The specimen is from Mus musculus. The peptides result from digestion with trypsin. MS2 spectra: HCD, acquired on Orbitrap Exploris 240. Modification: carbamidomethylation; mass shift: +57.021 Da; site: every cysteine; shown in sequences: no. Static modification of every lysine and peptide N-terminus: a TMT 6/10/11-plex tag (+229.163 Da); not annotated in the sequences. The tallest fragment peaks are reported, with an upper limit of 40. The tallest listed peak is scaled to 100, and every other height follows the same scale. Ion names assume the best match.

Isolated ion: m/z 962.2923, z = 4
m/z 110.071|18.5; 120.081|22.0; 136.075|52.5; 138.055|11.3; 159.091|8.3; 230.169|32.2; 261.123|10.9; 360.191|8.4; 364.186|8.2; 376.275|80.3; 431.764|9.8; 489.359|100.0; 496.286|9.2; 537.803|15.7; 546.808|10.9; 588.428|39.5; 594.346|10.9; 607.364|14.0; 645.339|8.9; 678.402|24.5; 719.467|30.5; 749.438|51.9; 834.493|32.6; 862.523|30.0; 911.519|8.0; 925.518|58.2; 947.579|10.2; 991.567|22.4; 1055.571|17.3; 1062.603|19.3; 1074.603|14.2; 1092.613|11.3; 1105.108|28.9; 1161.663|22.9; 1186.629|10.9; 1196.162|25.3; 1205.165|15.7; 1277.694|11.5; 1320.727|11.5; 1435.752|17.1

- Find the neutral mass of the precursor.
  Mass (neutral) 3845.140 Da, computed as (m/z − 1.00728) × 4.

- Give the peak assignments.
  y2 (489.359), y1 (376.275), b13++ (925.518), immonium Y (136.075), b5 (749.438), y3 (588.428), y5 (834.493), whole tag (230.169), y4 (719.467), b6 (862.523), b16++ (1105.108), b18-H2O++ (1196.162), b4 (678.402), y8 (1161.663), b7 (991.567), y7 (1062.603), b15++ (1055.571), b11 (1435.752), b18++ (1205.165), b8-H2O (1074.603), b3 (607.364), b10 (1320.727), b19-H2O++ (1277.694), b8 (1092.613), internal PY (261.123), y6 (947.579), internal DN[Deamidated]GK (645.339), internal PYV (360.191), internal ISY (364.186)

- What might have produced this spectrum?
  1. TYLAALETLDN[Deamidated]GKPYVISYLVDLDMVLK	98%

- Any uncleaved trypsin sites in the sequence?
  No site was missed.

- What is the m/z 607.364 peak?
  The peak at m/z 607.364 is b3: the first 3 residues (TYL), charge 1+.

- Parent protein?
  Aldehyde dehydrogenase, mitochondrial (Aldh2, P47738), residues 119 to 146.